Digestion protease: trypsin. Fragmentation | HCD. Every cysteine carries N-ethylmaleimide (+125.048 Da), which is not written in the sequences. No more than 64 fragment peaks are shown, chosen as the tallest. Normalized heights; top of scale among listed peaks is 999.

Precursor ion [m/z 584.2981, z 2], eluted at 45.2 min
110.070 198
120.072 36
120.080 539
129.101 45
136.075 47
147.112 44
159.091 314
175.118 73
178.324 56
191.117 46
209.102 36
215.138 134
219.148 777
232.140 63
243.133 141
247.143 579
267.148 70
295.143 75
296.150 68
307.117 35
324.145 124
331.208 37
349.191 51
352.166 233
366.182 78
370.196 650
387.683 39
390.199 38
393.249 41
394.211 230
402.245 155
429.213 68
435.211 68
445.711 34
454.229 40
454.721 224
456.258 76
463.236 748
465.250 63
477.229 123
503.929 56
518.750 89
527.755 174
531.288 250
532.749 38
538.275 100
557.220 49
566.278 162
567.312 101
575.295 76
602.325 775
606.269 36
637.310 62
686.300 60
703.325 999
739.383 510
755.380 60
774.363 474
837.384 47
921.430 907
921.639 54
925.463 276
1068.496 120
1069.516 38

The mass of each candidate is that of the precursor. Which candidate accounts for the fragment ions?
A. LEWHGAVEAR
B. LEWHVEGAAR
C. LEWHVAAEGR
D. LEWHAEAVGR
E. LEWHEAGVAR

The answer is D.

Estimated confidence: very strong, 99%
Peak annotations: 110.07 = imm H, 159.09 = imm W, 175.12 = y1, 209.10 = int(HA), 215.14 = a2, 232.14 = y2, 243.13 = b2, 296.15 = int(WH-CO), 324.15 = int(WH), 331.21 = y3, 370.20 = y7²⁺, 402.25 = y4, 429.21 = b3, 454.23 = y8-H2O²⁺, 454.72 = y8-NH3²⁺, 463.24 = y8²⁺, 518.75 = y9-H2O²⁺, 527.76 = y9²⁺, 531.29 = y5, 575.30 = p-H2O²⁺, 602.33 = y6, 637.31 = b5, 739.38 = y7, 837.38 = b7, 925.46 = y8